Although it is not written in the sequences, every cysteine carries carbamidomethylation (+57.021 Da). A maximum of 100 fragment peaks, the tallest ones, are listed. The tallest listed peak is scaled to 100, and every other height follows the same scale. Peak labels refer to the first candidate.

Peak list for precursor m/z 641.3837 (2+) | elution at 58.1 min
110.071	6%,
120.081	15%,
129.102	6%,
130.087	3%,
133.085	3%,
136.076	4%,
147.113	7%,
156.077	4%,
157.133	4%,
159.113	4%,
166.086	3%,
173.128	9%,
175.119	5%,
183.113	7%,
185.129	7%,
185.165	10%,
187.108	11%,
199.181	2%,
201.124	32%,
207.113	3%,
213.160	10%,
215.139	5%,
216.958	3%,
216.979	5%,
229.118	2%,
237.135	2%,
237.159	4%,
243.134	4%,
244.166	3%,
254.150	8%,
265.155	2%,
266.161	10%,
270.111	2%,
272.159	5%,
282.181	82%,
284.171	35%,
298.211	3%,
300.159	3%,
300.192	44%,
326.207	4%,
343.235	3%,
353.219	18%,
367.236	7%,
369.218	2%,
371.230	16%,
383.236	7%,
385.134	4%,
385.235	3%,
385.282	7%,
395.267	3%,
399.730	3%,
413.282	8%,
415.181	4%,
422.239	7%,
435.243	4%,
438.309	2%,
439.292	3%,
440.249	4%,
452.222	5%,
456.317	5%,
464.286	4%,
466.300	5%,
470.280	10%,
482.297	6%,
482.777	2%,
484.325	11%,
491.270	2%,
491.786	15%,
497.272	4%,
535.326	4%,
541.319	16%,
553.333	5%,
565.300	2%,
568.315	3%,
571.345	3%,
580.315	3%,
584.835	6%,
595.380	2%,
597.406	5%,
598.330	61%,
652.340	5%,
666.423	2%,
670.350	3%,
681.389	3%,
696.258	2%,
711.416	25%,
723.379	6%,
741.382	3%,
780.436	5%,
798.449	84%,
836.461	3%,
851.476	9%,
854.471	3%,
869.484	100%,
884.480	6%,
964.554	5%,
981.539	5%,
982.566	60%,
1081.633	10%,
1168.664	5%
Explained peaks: y1 +K = 147.11, y2 +H = 284.17, y3 +V = 383.24, y4 +S = 470.28, y6 +GA = 598.33, y7 +L = 711.42, y8 +S = 798.45, y8++ = 399.73, y9 +A = 869.48, y9++ = 435.24, y10 +L = 982.57, y10++ = 491.79, y11 +V = 1081.63, y12 +S = 1168.66, y12++ = 584.84, b2 +LS = 201.12, b3 +V = 300.19, b4 +L = 413.28, b6 +AS = 571.35, y1-H2O = 129.10, y1-NH3 = 130.09, y2-H2O = 266.16, y6-H2O = 580.32, y8-H2O = 780.44, y9-H2O = 851.48, y10-H2O = 964.55, y10-H2O++ = 482.78, b2-H2O = 183.11, b3-H2O = 282.18, b4-H2O = 395.27, b5-H2O = 466.30, b6-H2O = 553.33, b7-H2O = 666.42, a2 = 173.13, a4 = 385.28, int. LA-CO = 157.13, int. SV-CO = 159.11, int. LA = 185.13, int. VL-CO = 185.17, int. SV = 187.11, int. VL = 213.16, int. VH = 237.14, int. LAS-H2O = 254.15, int. LAS = 272.16, int. SVLA = 371.23, H immonium = 110.07
Rank 1: LSVLASLGASVHK
P(correct): 99%
Calculated mass: 1280.7452 Da; Precursor mass error: +5.9 ppm; Intensity explained: 76%; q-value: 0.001; Protein: Adenylosuccinate lyase (ADSL, P30566); Protein's organism: Homo sapiens; Cleavage: one end was not made by the enzyme

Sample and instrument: The sample is from Homo sapiens. The digest was prepared with trypsin. Acquisition details: instrument Q Exactive, fragmentation HCD.